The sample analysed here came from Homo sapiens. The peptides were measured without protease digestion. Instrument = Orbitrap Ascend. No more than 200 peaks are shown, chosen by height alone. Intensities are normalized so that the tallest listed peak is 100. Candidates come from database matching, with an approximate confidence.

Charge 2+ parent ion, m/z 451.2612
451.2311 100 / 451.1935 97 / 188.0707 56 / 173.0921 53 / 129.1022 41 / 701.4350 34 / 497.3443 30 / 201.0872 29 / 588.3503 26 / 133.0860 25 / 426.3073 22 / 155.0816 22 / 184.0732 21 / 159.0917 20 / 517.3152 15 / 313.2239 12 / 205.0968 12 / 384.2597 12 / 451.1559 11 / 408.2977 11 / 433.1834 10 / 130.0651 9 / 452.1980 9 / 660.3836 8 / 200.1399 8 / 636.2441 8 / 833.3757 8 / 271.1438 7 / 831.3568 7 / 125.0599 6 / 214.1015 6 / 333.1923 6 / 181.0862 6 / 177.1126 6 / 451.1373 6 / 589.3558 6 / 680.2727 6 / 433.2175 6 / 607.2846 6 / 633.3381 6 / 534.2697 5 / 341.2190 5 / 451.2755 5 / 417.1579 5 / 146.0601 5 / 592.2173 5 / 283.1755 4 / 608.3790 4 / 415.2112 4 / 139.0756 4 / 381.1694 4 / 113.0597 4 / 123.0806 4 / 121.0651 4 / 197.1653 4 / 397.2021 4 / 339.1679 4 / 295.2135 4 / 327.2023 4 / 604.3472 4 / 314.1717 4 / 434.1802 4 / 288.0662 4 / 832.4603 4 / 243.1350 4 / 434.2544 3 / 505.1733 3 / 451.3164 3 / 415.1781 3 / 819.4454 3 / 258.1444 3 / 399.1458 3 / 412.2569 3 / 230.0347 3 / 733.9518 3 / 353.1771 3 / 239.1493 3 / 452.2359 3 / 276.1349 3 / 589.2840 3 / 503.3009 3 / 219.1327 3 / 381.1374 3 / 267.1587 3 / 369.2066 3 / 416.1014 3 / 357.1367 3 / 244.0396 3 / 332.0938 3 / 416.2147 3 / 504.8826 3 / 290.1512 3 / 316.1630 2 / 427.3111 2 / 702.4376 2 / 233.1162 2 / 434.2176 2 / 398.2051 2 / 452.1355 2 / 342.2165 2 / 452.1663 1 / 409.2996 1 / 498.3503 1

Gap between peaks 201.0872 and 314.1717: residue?
The step is 113.0845; leucine or isoleucine (L/I) has residue mass 113.0841 and matches it.

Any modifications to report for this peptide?
None to report.

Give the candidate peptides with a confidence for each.
AELAKLAW [high]

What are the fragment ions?
159.09 Imm-W, 173.09 a2, 201.09 b2, 205.10 y1, 276.13 y2, 313.22 internal LAK, 314.17 b3, 384.26 internal AKLA, 426.31 internal LAKL, 427.31 internal LAKL 13C, 517.32 y4, 588.35 y5, 589.36 y5 13C, 608.38 b6-H2O, 701.44 y6, 702.44 y6 13C
Probable co-eluting peptide: KEYWLVKNSW, 3+, precursor 451.57. Ions: 258.14 b2, 534.27 y4, 607.28 b4, 633.34 y5, 819.45 b6